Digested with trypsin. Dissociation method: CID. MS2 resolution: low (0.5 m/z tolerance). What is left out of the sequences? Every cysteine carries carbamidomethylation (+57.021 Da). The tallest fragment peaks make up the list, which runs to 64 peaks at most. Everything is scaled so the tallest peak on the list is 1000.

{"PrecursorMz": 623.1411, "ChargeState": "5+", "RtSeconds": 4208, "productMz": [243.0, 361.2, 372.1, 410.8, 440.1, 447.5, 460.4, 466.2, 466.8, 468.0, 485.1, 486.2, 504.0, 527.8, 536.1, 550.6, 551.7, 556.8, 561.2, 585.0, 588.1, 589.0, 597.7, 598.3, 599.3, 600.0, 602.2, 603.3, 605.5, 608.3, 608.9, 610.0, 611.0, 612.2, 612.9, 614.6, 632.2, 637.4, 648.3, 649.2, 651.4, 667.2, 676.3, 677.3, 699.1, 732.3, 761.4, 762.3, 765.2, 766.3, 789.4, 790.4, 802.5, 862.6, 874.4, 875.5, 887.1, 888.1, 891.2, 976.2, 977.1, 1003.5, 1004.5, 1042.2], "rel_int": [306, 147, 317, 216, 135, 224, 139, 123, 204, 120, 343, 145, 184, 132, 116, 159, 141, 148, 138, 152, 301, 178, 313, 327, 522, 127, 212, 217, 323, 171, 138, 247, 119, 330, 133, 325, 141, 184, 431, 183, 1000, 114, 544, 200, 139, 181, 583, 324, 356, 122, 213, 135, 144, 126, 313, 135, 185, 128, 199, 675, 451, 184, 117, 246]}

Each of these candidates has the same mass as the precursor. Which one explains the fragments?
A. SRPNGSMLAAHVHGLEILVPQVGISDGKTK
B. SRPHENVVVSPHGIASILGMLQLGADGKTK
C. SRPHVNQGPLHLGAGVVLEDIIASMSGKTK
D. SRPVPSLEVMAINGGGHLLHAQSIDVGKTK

Pick B, SRPHENVVVSPHGIASILGMLQLGADGKTK. Matched b and y ions by option: 6 for A, 23 for B, 6 for C and 6 for D.

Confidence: 0.99
Peak assignments:
651.4 b19^3
976.2 b19^2
676.3 y7
610.0 y12^2
410.8 b7^2
789.4 y8
677.3 y7+i
891.2 b17^2
887.1 y18^2
556.8 b16^3
361.2 b6^2
699.1 b13^2 or y21^3
790.4 y8+i